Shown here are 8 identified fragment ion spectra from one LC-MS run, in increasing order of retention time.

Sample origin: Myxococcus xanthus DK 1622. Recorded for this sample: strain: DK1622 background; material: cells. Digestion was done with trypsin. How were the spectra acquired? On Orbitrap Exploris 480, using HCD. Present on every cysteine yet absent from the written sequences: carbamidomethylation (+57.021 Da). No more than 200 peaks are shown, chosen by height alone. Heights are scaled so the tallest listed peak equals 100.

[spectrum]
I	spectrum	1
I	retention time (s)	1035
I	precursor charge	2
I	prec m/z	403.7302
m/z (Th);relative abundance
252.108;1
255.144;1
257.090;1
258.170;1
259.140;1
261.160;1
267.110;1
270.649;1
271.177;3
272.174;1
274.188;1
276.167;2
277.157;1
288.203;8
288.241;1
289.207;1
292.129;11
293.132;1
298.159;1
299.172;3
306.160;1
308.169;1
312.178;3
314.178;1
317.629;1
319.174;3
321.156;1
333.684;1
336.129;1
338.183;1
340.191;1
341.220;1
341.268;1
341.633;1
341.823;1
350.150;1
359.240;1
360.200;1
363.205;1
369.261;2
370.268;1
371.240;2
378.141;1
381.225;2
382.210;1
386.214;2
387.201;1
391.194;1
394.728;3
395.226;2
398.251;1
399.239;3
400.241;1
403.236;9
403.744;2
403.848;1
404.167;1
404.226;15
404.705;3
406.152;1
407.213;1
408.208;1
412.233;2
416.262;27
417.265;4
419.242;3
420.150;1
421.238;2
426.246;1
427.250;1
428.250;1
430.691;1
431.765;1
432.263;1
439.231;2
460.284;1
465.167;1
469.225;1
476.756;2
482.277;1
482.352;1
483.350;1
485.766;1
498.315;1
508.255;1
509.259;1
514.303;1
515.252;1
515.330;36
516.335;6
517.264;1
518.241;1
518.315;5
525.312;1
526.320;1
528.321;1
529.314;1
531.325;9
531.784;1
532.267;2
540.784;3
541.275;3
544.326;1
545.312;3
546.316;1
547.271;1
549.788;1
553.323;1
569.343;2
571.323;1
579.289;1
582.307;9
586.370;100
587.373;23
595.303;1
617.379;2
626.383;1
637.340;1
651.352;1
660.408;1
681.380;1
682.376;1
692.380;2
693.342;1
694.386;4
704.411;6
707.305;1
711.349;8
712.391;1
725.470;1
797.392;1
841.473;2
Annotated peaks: y2 288.203, y3 416.262, y4 515.330, y4^2 258.170, y5 586.370, b3 292.129, b4 391.194, y2-NH3 271.177, y3-H2O 398.251, y3-NH3 399.239, y5-NH3 569.343, a4 363.205, parent-H2O^2 394.728, int. AVQ 299.172, int. VQL 341.220, y2 13C 289.207, b3 13C 293.132, parent-H2O^2 13C 395.226, y3-NH3 13C 400.241, y3 13C 417.265, y4 13C 516.335, y5 13C 587.373
Likeliest peptide: GYAVQLR [fairly high]
Molecular formula: C36H59N11O10
Bond coverage: 4 of 6
Order taken from the database: G1-Y2, L6-R7

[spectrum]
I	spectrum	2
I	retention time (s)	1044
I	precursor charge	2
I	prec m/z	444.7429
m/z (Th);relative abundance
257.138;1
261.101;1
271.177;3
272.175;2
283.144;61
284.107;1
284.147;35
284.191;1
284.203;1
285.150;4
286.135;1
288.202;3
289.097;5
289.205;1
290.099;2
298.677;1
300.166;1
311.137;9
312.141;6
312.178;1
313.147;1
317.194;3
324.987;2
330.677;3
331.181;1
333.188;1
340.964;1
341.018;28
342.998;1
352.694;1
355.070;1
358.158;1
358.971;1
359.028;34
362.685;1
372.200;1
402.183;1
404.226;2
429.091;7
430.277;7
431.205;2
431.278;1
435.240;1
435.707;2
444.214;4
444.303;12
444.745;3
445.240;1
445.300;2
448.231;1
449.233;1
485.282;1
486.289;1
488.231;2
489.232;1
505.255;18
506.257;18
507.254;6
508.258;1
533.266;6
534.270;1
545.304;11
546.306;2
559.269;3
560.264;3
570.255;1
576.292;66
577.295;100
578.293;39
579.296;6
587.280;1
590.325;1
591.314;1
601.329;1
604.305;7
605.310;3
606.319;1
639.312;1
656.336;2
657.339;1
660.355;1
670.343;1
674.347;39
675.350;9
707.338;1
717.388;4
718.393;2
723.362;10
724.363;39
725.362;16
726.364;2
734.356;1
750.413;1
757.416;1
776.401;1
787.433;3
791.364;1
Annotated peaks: y3 317.194, y4 430.277, y5 545.304, y6 674.347, y7 787.433, y3-NH3 300.166, y6-H2O 656.336, parent^2 444.745, y4 13C 431.278, y5 13C 546.306, y6-H2O 13C 657.339, y6 13C 675.350
Likeliest peptide: TLEDLAAR [fairly high]
Molecular formula: C37H65N11O14
Bond coverage: 5 of 7
Order taken from the database: A6-R8
Apparently also in the isolation window: YFAGCIR, 2+, precursor 443.72. Ions: y2 288.202, b2 311.137, y3 448.231, y4 505.255, y5 576.292, y6 723.362

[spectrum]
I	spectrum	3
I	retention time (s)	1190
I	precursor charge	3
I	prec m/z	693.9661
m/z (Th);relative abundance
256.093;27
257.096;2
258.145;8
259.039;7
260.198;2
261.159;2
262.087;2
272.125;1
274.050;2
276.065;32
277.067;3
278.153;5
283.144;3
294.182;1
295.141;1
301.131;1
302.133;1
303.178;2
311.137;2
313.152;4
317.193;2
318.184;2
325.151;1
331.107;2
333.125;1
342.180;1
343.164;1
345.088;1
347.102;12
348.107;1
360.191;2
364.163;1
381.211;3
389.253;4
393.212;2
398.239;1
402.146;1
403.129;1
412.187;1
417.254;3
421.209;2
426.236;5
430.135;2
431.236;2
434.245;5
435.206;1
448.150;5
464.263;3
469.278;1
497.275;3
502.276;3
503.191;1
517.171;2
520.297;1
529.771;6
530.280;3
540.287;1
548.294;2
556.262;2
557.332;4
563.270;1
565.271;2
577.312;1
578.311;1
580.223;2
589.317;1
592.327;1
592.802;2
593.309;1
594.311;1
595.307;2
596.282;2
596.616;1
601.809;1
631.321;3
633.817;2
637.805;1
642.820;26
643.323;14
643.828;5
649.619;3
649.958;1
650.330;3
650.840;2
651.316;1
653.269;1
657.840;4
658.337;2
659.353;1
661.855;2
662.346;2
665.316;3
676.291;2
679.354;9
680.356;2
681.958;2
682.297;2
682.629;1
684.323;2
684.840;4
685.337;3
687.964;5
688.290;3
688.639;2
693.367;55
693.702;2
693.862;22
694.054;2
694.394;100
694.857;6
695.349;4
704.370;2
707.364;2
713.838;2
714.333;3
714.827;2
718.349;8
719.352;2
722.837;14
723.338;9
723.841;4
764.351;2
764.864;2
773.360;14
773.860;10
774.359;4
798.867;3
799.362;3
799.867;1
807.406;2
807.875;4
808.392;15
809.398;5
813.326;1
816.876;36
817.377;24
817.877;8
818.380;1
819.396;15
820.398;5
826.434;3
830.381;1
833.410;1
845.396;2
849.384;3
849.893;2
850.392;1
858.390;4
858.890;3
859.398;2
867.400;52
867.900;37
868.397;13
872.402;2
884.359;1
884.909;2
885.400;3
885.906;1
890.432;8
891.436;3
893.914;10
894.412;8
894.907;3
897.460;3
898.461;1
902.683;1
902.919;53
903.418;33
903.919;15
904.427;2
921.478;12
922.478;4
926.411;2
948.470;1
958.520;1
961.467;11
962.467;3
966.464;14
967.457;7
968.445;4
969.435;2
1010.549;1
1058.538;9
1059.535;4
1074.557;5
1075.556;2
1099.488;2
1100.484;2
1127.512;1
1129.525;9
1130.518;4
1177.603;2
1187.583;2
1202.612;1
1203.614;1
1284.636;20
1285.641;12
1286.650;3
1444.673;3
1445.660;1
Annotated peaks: y3 317.193, y4 464.263, y5 592.327, y6 679.354, y7 808.392, y8 921.478, y9 1058.538, y9^2 529.771, y10 1187.583, y11 1284.636, y11^2 642.820, y12 1444.673, y12^2 722.837, y13^2 773.360, y14^2 816.876, y15^2 867.400, y16^2 902.919, b2 276.065, b3 347.102, b4 448.150, y11-H2O^2 633.817, y12-H2O^2 713.838, y13-H2O^2 764.351, y14-H2O^2 807.875, y15-H2O^2 858.390, y16-H2O^2 893.914, b4-H2O 430.135, b5-H2O 517.171, parent-H2O^3 687.964, int. TC 262.087, int. CAT 333.125, int. PEH 364.163, b2 13C 277.067, b3 13C 348.107, y11^2 13C 643.323, y11^2 13C2 643.828, y6 13C 680.356, y12^2 13C 723.338, y12^2 13C2 723.841, y13^2 13C 773.860, y13^2 13C2 774.359, y7 13C 809.398, y14^2 13C 817.377, y14^2 13C2 817.877, y14^2 13C3 818.380, y15-H2O^2 13C 858.890, y15-H2O^2 13C2 859.398, y15^2 13C 867.900, y15^2 13C2 868.397, y16-H2O^2 13C 894.412, y16-H2O^2 13C2 894.907, y16^2 13C 903.418, y16^2 13C2 903.919, y16^2 13C3 904.427, y8 13C 922.478, y9 13C 1059.535, y11 13C 1285.641, y11 13C2 1286.650
Likeliest peptide: DCATSTCPEHLESQFAAR [high]
Molecular formula: C84H130N26O32S2
Bond coverage: 14 of 17
Order taken from the database: D1-C2, A16-R18
Apparently also in the isolation window: SGIYFTSEAQQR, 2+, precursor 693.83. Ions: b3 258.145, y2 303.178, b4 421.209, y3 431.236, y4 502.276, y5 631.321, y6 718.349, y7 819.396, b8 885.400, y8 966.464, y9 1129.525

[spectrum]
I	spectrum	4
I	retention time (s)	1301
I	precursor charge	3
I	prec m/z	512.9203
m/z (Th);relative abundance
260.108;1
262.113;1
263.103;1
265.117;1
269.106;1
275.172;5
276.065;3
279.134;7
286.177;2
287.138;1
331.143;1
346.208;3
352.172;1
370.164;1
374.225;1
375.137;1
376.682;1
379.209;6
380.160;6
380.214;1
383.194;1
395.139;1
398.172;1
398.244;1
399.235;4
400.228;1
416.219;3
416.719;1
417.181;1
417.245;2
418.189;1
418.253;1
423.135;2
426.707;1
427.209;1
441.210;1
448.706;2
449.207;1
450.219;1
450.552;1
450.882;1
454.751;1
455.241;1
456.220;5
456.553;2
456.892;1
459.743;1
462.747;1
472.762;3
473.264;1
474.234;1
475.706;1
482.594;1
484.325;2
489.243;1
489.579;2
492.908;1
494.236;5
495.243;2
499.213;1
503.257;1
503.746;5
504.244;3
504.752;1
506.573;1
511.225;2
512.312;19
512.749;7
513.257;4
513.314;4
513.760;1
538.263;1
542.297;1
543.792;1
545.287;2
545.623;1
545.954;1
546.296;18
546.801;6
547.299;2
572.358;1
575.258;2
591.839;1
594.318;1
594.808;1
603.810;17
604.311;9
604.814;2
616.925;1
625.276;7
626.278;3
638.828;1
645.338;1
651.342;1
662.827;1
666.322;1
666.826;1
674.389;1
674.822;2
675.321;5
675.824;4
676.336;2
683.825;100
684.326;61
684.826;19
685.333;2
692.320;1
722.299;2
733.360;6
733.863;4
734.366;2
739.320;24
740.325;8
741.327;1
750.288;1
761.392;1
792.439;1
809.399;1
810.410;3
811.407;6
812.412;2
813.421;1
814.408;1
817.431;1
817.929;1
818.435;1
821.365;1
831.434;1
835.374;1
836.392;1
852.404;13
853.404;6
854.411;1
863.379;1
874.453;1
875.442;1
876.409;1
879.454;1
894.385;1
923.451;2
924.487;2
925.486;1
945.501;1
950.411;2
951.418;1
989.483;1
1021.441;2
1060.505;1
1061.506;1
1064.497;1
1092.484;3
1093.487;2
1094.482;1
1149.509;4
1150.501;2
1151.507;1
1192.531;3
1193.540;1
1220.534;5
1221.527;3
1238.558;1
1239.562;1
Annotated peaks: y3 275.172, y4 346.208, y5 417.245, y8 831.434, y8^2 416.219, y9^2 472.762, y11^2 603.810, y12^2 683.825, y12^3 456.220, y13^2 733.360, y13^3 489.243, b3 331.143, y8-NH3 814.408, y11-H2O^2 594.808, y12-H2O^2 674.822, int. VC 260.108, int. DF 263.103, int. CD 276.065, int. IRE 399.235, int. CDF 423.135, y8^2 13C 416.719, y5 13C 418.253, y12^3 13C 456.553, y9^2 13C 473.264, y13^3 13C 489.579, y11^2 13C 604.311, y11^2 13C2 604.814, y12^2 13C 684.326, y12^2 13C2 684.826, y12^2 13C3 685.333, y13^2 13C 733.863, y13^2 13C2 734.366
Likeliest peptide: AVCDFIREEAAGAK [high]
Molecular formula: C65H105N19O22S
Bond coverage: 8 of 13
Order taken from the database: D4-F5, R7-E9, G12-K14

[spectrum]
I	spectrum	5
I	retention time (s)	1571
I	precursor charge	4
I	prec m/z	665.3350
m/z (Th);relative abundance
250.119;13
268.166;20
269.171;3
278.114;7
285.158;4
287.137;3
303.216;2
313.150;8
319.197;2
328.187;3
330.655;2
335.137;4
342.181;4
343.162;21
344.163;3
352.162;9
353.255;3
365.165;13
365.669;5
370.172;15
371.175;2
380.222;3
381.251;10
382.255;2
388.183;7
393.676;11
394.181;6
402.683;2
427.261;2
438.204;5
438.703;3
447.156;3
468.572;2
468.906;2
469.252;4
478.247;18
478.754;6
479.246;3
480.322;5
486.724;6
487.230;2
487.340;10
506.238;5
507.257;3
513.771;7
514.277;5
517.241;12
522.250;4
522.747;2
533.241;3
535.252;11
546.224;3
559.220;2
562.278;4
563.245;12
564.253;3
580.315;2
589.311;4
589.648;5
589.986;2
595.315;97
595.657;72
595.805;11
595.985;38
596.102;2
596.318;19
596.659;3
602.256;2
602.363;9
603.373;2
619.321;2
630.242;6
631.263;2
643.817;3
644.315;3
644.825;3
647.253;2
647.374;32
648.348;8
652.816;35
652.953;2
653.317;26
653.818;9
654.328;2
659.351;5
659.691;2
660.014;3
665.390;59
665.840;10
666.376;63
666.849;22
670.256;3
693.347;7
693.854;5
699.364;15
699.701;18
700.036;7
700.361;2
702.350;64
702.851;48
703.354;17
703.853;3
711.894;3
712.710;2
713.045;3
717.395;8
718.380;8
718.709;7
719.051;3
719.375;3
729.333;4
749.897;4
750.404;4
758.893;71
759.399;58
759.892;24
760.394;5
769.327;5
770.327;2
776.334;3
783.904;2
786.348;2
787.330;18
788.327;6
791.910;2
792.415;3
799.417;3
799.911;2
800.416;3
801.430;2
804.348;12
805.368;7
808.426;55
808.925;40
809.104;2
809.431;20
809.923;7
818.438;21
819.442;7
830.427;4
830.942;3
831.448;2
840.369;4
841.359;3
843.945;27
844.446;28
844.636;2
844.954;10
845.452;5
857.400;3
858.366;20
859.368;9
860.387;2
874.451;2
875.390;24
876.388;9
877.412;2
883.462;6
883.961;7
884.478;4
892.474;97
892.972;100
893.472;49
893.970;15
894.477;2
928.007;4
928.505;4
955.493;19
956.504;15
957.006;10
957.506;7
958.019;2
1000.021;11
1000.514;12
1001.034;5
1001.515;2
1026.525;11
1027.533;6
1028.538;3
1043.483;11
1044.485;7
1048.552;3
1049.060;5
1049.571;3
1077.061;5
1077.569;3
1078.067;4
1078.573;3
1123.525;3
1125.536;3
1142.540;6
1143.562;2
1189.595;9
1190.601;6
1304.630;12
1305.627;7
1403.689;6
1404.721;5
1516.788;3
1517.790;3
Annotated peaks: y2 303.216, y4 487.340, y5 602.363, y6 717.395, y7 818.438, y8 955.493, y8^2 478.247, y9 1026.525, y9^2 513.771, y10 1189.595, y11 1304.630, y11^2 652.816, y12 1403.689, y12^2 702.350, y12^3 468.572, y13 1516.788, y13^2 758.893, y14^2 808.426, y15^2 843.945, y16^2 892.474, y16^3 595.315, y17^2 928.007, y19^2 1000.021, y20^2 1048.552, y20^3 699.364, y21^2 1077.061, y21^3 718.380, b3 343.162, b5 563.245, b8 804.348, b9 875.390, b11 1043.483, b12 1142.540, y8-H2O^2 469.252, y11-H2O^2 643.817, y11-NH3^2 644.315, y12-H2O^2 693.347, y13-H2O^2 749.897, y14-H2O^2 799.417, y16-H2O^2 883.462, b5-NH3 546.224, b7-H2O 729.333, b8-H2O 786.348, b8-NH3 787.330, b9-NH3 858.366, b12-NH3 1125.536, a5 535.252, int. NY-CO 250.119, int. PAV 268.166, int. NY 278.114, int. PSGA 313.150, int. LVD 328.187, int. NYG 335.137, int. PAVL 381.251, int. PAVLV 480.322, int. PAV 13C 269.171, b3 13C 344.163, int. PAVL 13C 382.255, y12^3 13C 468.906, b5 13C 564.253, y11^2 13C 653.317, y11^2 13C2 653.818, y12-H2O^2 13C 693.854, y20^3 13C 699.701, y20^3 13C2 700.036, y12^2 13C 702.851, y12^2 13C2 703.354, y12^2 13C3 703.853, y21^3 13C 718.709, y13-H2O^2 13C 750.404, y13^2 13C 759.399, b8-NH3 13C 788.327, y14^2 13C 808.925, y14^2 13C2 809.431, y7 13C 819.442, y15^2 13C 844.446, y15^2 13C2 844.954, y15^2 13C3 845.452, b9-NH3 13C 859.368, b9 13C 876.388, y16-H2O^2 13C 883.961, y16^2 13C 892.972, y16^2 13C2 893.472, y16^2 13C3 893.970, y17^2 13C 928.505, y8 13C 956.504, y8 13C2 957.506, y9 13C 1027.533, y9 13C2 1028.538, b11 13C 1044.485, y20^2 13C 1049.060, y21^2 13C 1077.569, y21^2 13C2 1078.067, y21^2 13C3 1078.573, y10 13C 1190.601, y11 13C 1305.627, y13 13C 1517.790
Likeliest peptide: VENYGPSGAPAVLVDYAHTDDALKR [high]
Molecular formula: C117H180N32O39
Bond coverage: 19 of 24
Order taken from the database: V1-N3, S7-G8, A22-L23, K24-R25

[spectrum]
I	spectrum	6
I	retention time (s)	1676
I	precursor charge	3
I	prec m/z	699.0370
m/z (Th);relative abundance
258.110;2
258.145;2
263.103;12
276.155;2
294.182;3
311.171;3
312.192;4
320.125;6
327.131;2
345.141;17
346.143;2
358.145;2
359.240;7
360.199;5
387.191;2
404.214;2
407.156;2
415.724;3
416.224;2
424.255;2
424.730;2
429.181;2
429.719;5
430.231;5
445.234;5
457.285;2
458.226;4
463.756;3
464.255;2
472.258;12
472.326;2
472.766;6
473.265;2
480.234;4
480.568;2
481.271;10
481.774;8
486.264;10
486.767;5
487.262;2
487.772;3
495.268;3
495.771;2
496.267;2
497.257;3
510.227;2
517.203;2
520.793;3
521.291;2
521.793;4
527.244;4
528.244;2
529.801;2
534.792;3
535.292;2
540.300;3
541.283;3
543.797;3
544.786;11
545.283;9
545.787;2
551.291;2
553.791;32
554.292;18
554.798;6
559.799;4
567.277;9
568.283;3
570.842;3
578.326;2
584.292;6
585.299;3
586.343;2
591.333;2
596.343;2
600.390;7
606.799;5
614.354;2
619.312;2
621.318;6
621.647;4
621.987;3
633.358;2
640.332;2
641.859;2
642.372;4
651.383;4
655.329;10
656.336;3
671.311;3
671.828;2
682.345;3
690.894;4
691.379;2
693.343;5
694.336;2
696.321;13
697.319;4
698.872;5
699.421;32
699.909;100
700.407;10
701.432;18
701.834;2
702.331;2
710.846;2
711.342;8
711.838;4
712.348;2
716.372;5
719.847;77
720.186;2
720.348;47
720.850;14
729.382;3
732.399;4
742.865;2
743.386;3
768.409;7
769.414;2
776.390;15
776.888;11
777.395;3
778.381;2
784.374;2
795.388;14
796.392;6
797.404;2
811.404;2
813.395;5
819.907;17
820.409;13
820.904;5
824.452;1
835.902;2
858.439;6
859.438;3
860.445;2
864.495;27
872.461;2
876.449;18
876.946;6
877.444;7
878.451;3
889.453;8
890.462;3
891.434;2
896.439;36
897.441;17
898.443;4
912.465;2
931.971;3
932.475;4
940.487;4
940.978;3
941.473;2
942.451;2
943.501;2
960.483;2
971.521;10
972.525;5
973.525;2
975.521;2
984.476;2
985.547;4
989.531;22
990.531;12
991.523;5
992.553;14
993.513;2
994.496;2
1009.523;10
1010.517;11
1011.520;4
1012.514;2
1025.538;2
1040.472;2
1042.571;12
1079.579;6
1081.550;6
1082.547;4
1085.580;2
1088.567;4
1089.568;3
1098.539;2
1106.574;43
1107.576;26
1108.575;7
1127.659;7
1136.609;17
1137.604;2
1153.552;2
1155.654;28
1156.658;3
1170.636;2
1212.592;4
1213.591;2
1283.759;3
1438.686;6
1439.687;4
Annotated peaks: y2 276.155, y3 404.214, y4 567.277, y5 696.321, y6 795.388, y7 896.439, y8 1009.523, y9 1106.574, y9^2 553.791, b2 258.145, b5 614.354, b6 729.382, b7 876.449, b8 989.531, b8^2 495.268, b9^2 543.797, y3-NH3 387.191, y9-H2O 1088.567, y9-H2O^2 544.786, b5-H2O 596.343, b7-H2O 858.439, b7-H2O^2 429.719, b8-H2O 971.521, b8-H2O^2 486.264, b9-H2O^2 534.792, b10-H2O^2 591.333, b11-H2O^2 641.859, int. PLT-H2O 294.182, int. PLT 312.192, int. PLTVE 540.300, b8-H2O^2 13C 486.767, b8^2 13C 495.771, b9-H2O^2 13C 535.292, y9^2 13C 554.292, y9^2 13C2 554.798, y4 13C 568.283, y5 13C 697.319, y6 13C 796.392, b7-H2O 13C 859.438, b7-H2O 13C2 860.445, y7 13C 897.441, y7 13C2 898.443, b8-H2O 13C 972.525, b8-H2O 13C2 973.525, b8 13C 990.531, y9-H2O 13C 1089.568, y9 13C 1107.576, y9 13C2 1108.575
Likeliest peptide: EKKDIDFLPLTVEYQEK [high]
Molecular formula: C96H151N21O31
Bond coverage: 12 of 16
Order taken from the database: E1-K2, K3-I5, E16-K17
Apparently also in the isolation window: SEQLSLPEMANQLASHGQR, 3+, precursor 699.34. Ions: b3 345.141, y3 360.199, b4 458.226, y4 497.257, y5 584.292, y6 655.329, y7 768.409, y9 1010.517, y10 1081.550, y11 1212.592, y13 1438.686

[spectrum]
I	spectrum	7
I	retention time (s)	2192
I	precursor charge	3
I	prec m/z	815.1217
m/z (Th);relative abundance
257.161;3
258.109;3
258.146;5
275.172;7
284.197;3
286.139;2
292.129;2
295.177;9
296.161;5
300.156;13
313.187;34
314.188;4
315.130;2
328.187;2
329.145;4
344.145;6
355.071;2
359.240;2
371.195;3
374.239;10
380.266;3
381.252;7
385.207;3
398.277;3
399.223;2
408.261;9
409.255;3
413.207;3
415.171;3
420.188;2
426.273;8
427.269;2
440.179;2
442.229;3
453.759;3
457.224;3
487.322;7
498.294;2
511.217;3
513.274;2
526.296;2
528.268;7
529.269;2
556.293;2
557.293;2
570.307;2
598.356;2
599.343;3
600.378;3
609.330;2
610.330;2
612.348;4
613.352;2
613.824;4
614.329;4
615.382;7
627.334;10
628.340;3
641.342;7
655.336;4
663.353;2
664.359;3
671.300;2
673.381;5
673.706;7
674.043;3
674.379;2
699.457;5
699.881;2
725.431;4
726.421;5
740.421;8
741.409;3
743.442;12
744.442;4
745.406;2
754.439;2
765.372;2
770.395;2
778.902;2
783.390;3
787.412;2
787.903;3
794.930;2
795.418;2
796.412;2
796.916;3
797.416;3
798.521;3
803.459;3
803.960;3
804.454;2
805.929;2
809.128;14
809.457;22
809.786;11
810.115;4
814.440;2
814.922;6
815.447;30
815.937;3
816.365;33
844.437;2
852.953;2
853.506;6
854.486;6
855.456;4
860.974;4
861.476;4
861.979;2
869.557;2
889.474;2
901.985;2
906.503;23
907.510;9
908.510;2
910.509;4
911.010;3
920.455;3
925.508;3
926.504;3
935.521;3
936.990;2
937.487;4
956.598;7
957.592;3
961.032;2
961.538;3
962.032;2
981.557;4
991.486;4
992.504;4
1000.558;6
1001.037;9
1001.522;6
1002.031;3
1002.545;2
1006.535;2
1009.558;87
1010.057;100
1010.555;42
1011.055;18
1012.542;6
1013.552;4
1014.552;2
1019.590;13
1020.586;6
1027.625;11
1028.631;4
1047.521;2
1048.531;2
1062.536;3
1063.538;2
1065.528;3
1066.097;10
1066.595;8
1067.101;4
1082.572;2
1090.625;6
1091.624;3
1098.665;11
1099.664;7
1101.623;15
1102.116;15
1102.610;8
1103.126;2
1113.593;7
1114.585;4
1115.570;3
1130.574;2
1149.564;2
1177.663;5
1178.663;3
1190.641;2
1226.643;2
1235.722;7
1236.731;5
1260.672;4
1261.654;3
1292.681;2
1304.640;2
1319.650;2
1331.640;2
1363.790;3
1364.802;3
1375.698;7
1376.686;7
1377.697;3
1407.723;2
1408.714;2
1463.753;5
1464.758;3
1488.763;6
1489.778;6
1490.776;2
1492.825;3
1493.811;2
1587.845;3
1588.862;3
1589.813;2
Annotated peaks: y3 359.240, y5 600.378, y6 699.457, y7 798.521, y8 869.557, y9 956.598, y10 1027.625, y11 1098.665, y12 1235.722, y13 1363.790, y14 1492.825, y15^2 803.459, y16^2 860.974, y17^2 910.509, y18^2 961.032, y19^2 1009.558, y20^2 1066.097, y21^2 1101.623, b3 313.187, b4 426.273, y13-H2O^2 673.381, y17-NH3^2 901.985, y19-H2O^2 1000.558, y19-NH3^2 1001.037, b3-H2O 295.177, b3-NH3 296.161, b4-H2O 408.261, b11-H2O 1190.641, b12-H2O^2 664.359, b13-H2O^2 699.881, b15-H2O^2 778.902, a4 398.277, parent-H2O^3 809.128, int. EQ 258.109, int. SAV 258.146, int. VDL 328.187, int. LEQ 371.195, int. PTVD 413.207, int. PTVDLE 655.336, b3 13C 314.188, y15^2 13C 803.960, parent-H2O^3 13C 809.457, parent-H2O^3 13C2 809.786, parent-H2O^3 13C3 810.115, y16^2 13C 861.476, y16^2 13C2 861.979, y17^2 13C 911.010, y18^2 13C 961.538, y18^2 13C2 962.032, y19^2 13C 1010.057, y19^2 13C2 1010.555, y19^2 13C3 1011.055, y10 13C 1028.631, y20^2 13C 1066.595, y20^2 13C2 1067.101, y11 13C 1099.664, y21^2 13C 1102.116, y21^2 13C2 1102.610, y12 13C 1236.731, y13 13C 1364.802
Likeliest peptide: QLAIPTVDLEQHAASAVVLQALR [fairly high]
Molecular formula: C108H183N31O33
Bond coverage: 18 of 22
Order taken from the database: Q1-L2, L19-Q20, A21-R23

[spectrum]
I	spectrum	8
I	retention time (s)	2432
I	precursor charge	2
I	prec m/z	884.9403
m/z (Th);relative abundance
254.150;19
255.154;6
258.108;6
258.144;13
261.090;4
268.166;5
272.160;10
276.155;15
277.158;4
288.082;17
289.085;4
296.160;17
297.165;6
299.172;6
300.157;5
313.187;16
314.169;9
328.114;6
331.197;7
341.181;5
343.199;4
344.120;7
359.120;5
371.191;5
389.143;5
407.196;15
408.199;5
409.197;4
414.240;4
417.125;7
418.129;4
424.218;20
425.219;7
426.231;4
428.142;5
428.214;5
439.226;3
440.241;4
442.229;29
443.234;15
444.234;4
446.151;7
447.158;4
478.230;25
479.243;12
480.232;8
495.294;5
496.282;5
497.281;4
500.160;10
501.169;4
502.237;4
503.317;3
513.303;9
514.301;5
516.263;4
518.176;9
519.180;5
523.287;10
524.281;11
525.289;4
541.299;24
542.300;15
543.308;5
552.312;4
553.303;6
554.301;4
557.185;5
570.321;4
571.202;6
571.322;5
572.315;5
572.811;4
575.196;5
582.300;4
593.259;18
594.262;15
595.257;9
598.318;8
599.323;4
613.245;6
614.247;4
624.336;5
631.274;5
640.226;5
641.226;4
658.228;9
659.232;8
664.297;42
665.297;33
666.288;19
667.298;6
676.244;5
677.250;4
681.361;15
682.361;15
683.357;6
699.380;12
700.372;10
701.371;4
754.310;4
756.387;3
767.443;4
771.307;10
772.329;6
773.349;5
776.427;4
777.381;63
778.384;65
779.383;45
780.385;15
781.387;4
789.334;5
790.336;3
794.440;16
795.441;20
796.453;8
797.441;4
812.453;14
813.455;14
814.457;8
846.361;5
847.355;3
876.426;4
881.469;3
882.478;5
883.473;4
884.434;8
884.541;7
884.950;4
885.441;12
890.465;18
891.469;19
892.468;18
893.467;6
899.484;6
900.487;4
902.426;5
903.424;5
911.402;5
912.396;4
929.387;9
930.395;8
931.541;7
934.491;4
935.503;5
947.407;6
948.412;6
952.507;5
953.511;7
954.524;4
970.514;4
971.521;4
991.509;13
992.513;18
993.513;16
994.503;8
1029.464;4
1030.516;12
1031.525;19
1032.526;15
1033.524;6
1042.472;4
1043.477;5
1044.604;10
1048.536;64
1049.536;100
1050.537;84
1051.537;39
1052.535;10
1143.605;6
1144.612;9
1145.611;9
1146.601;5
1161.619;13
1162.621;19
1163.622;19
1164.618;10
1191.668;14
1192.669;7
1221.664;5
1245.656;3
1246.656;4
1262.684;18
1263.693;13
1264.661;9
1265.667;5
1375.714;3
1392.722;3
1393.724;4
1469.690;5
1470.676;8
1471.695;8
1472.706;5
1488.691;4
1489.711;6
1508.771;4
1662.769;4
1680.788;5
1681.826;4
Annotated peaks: y5 503.317, y10 1044.604, y11 1191.668, y12 1262.684, b3 344.120, y12-NH3 1245.656, parent-NH3^2 876.426, y11 13C 1192.669, y12-NH3 13C 1246.656, y12 13C 1263.693
Likeliest peptide: DNNYAFLEEVAGSIVK [fairly high]
Molecular formula: C79H121N19O27
Bond coverage: 5 of 15
Order taken from the database: D1-N3, L7-A11, G12-K16